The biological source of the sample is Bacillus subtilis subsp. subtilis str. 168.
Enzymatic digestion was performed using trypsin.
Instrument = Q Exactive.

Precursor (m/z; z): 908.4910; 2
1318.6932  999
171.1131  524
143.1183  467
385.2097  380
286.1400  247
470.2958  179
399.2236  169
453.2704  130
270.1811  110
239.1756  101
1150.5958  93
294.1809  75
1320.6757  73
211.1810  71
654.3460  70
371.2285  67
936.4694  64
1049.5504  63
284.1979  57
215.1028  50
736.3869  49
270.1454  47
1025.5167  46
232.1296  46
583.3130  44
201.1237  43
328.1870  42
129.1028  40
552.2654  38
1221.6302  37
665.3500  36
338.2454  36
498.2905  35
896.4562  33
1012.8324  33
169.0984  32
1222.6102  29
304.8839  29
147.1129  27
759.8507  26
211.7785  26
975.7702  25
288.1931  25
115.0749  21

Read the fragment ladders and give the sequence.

The neutral mass of the precursor (m/z 908.4910, 2+) is 1814.967 Da.

Start at 19.018 (water plus a proton) and follow the y series from the C-terminus:
y1 147.1129: +128.0951 = K
y2 294.1809: +147.0680 = F
y4 552.2654: +258.0845 = maybe E + E
y5 665.3500: +113.0846 = L/I
y6 736.3869: +71.0369 = A
y8 936.4694: +200.0825 = perhaps A + E (order unknown)
y9 1049.5504: +113.0810 = L/I
y10 1150.5958: +101.0454 = T
y11 1221.6302: +71.0344 = A
y12 1318.6932: +97.0630 = P
Remainder from the last y ion to MH+: 497.28 = a stretch of undetermined residues

b ions in order from the N-terminus, measured from a proton (1.007):
b2 171.1131: +170.1058 = perhaps A + V, or G + L/I (order unknown)
b3 270.1811: +99.0680 = V
b4 385.2097: +115.0286 = D
b5 498.2905: +113.0808 = L/I

Result: <170.1058>VDLPATL<200.0825>AL<258.0845>FK, incomplete where a mass is shown. Each L may be isoleucine.

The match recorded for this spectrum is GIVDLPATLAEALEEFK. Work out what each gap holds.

GI weighs 170.106, for the gap of 170.1058.
AE weighs 200.080, for the gap of 200.0825.
EE weighs 258.085, for the gap of 258.0845.
The whole peptide comes to 1814.967 Da, against 1814.967 measured.

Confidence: 99%
Annotated peaks: 129.1028 -> y1-H2O; 143.1183 -> a2; 147.1129 -> y1; 169.0984 -> int(PA); 171.1131 -> b2; 215.1028 -> int(VD); 270.1454 -> int(PAT); 270.1811 -> b3; 294.1809 -> y2; 328.1870 -> int(IVD); 385.2097 -> b4; 470.2958 -> a5; 498.2905 -> b5; 552.2654 -> y4; 665.3500 -> y5; 736.3869 -> y6; 936.4694 -> y8; 1049.5504 -> y9; 1150.5958 -> y10; 1221.6302 -> y11; 1318.6932 -> y12